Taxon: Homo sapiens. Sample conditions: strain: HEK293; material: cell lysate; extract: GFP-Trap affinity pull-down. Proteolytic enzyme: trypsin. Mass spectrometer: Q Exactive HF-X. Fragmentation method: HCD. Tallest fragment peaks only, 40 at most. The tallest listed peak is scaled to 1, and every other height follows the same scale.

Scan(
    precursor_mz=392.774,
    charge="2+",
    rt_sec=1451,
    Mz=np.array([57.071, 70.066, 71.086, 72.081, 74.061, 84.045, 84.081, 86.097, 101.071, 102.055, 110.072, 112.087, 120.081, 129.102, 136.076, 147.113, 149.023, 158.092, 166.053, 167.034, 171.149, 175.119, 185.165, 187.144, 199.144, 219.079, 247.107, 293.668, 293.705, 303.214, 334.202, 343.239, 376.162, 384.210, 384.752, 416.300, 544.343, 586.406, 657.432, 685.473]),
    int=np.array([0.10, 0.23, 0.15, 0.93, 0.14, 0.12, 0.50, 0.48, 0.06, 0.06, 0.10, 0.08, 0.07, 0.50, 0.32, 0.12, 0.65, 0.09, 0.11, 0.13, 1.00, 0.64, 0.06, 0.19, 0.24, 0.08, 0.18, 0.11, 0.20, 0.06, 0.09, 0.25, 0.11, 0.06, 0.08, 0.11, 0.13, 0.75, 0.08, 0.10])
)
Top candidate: VVGIIKR
Probability correct: 0.99
Explained intensity: 58%
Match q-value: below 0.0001
Protein: Exosome complex exonuclease RRP44 (DIS3, Q9Y2L1)
Position in protein: 345-351
Species: Homo sapiens
Precursor neutral mass: 783.533 Da
Annotation:
72.081,immonium V
84.081,immonium K-NH3
86.097,immonium L/I
112.087,immonium R-NH3
158.092,y1-NH3
171.149,a2
175.119,y1
199.144,b2
293.705,y5^2+
303.214,y2
343.239,y6^2+
416.300,y3
586.406,y5
685.473,y6